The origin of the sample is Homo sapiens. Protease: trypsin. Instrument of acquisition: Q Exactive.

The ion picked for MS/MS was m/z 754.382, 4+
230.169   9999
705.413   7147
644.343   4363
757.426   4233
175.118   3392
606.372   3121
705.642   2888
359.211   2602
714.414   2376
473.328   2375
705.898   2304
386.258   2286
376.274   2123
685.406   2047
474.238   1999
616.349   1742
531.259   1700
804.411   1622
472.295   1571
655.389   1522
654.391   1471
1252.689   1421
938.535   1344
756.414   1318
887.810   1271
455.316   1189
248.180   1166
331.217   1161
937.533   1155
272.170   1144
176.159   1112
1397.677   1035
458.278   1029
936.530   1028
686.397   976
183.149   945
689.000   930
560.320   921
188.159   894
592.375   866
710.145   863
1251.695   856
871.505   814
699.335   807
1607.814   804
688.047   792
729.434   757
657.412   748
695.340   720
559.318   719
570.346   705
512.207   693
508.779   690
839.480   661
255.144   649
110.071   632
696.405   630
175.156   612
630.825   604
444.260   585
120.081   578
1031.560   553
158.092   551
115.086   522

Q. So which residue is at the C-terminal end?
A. Arginine [R].

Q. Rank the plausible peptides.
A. [TMT6plex]-EDGLLPK[TMT6plex]PLS[Phospho]S[Phospho]GGEEEEK[TMT6plex]PR, secure

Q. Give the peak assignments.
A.
whole tag: 230.169
b4: 644.343
b5: 757.426
y1: 175.118
b7^2: 606.372
b1: 359.211
b2: 474.238
a4: 616.349
b3: 531.259
a1: 331.217
y2: 272.170
a5: 729.434
y6^2: 508.779
y2-17: 255.144
y5^2: 444.260
y1-17: 158.092

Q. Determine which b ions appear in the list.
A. b1, b2, b3, b4, b5 and b7.

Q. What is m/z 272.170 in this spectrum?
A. mz=272.170; ion=y2; description=the last 2 residues (PR), charge 1+